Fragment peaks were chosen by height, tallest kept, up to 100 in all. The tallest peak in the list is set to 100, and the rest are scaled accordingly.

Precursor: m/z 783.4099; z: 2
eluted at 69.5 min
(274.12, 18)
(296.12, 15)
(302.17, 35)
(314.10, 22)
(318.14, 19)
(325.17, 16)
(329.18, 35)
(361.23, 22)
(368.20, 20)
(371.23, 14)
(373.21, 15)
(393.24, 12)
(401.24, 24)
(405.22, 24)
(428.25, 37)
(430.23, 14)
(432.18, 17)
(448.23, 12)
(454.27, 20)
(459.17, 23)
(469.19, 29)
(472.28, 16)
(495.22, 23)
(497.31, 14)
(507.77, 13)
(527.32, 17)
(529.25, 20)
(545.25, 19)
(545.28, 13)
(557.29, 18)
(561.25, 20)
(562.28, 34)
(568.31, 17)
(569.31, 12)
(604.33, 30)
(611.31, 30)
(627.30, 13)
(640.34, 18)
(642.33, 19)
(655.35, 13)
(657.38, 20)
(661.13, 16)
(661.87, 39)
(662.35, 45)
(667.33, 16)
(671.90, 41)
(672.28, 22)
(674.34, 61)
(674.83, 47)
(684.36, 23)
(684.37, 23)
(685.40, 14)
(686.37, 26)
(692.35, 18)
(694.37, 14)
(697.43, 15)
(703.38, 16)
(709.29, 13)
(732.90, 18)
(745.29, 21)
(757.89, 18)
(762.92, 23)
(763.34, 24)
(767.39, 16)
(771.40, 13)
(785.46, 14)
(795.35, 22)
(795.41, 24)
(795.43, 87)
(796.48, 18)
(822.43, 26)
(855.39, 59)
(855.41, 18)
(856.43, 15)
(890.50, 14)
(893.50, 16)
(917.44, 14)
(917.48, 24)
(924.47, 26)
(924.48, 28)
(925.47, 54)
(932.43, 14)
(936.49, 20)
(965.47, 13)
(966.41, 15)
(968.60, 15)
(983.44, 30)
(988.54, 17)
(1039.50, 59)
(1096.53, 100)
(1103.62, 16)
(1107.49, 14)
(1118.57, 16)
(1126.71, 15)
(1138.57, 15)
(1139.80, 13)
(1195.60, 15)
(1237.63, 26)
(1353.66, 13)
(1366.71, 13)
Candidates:
- SLQVVDEPLHC(cam)LR (50%)
- SIQVVDEPLHC(cam)LR (50%)
Observed mass: 1564.805 Da
Fragment ions under the best match:
y6	795.43
y11-H2O^2+	674.34
y8	1039.50
y11-NH3^2+	674.83
b4	428.25
b3	329.18
y10	1237.63
y7	924.47
b6	642.33
b5	527.32
b10	1118.57
y9	1138.57
b7	771.40
y3	448.23

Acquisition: The material is from Adineta vaga. The proteins were cleaved with trypsin. Spectrometer: timsTOF Pro.